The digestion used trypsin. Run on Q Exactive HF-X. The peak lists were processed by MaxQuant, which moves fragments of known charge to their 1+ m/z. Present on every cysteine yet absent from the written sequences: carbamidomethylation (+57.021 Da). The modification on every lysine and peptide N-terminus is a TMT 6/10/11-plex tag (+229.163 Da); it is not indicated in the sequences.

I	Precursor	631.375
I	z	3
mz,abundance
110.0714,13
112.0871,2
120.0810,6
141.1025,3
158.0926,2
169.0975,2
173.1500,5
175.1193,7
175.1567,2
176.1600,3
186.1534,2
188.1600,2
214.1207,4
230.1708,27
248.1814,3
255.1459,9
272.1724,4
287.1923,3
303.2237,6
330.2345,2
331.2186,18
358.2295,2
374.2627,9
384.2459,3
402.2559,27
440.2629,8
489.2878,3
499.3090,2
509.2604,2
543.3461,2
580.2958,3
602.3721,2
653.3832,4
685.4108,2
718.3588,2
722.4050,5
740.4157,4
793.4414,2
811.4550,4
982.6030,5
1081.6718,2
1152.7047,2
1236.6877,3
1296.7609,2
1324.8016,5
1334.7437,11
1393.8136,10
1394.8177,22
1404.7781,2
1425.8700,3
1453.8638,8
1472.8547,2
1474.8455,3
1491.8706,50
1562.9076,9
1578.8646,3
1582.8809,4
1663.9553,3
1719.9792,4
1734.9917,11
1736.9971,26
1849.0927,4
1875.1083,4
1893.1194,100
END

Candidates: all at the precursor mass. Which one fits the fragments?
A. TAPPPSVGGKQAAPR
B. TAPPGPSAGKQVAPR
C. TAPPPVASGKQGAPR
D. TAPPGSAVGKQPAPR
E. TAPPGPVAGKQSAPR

Selected: D, TAPPGSAVGKQPAPR. Matched b and y ions by option: 7 for A, 8 for B, 7 for C, 15 for D and 8 for E.

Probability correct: 99%
Assigned peaks: 175.1193 (y1) | 272.1724 (y2) | 440.2629 (y4) | 982.6030 (y7) | 1081.6718 (y8) | 1152.7047 (y9) | 1296.7609 (y11) | 1393.8136 (y12) | 331.2186 (b1) | 402.2559 (b2) | 499.3090 (b3) | 653.3832 (b5) | 740.4157 (b6) | 811.4550 (b7) | 1324.8016 (b10) | 158.0926 (y1-NH3) | 255.1459 (y2-NH3) | 1472.8547 (y13-H2O) | 384.2459 (b2-H2O) | 722.4050 (b6-H2O) | 793.4414 (b7-H2O) | 303.2237 (a1) | 374.2627 (a2) | 543.3461 (GKQ internal) | 112.0871 (immonium R-NH3) | 230.1708 (tag ion)